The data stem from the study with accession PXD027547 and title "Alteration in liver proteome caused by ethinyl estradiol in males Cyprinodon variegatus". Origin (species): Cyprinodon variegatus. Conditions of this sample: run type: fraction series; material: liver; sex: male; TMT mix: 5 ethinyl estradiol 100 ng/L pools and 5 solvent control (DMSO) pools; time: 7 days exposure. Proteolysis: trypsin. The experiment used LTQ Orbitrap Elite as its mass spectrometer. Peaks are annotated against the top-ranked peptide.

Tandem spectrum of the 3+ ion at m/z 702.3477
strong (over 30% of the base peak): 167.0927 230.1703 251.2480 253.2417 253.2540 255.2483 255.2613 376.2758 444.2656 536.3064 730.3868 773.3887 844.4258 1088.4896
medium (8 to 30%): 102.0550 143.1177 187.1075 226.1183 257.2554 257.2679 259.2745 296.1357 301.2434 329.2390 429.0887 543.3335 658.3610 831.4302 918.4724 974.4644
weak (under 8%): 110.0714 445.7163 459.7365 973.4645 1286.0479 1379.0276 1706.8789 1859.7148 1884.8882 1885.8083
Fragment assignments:
376.2758  y1 +K[+229.1629]
536.3064  y2 +C[+57.0215]
730.3868  y3 +H[+57.0215]
831.4302  y4 +T
918.4724  y5 +S
459.7365  y5^2
329.2390  b1 +[+229.1629]-V
444.2656  b2 +D
543.3335  b3 +V
658.3610  b4 +D
773.3887  b5 +D
844.4258  b6 +A
973.4645  b7 +E
1088.4896  b8 +D
301.2434  a1
187.1075  internal VS
296.1357  internal TH[+57.0215]
102.0550  imm(E)
110.0714  imm(H)
230.1703  whole tag
Hits:
1. [+229.1629]-VDVDDAEDVSTH[+57.0215]C[+57.0215]K[+229.1629]: fairly confident, 90%
Modifications: a TMT 6/10/11-plex tag on the N-terminus, carbamidomethylation on H12, carbamidomethylation on C13 and a TMT 6/10/11-plex tag on K14
Calculated mass: 2104.0148 Da
Cleavages seen: 13 of 13
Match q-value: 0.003
Organism: Cyprinodon variegatus
Neutral mass: 2104.021 Da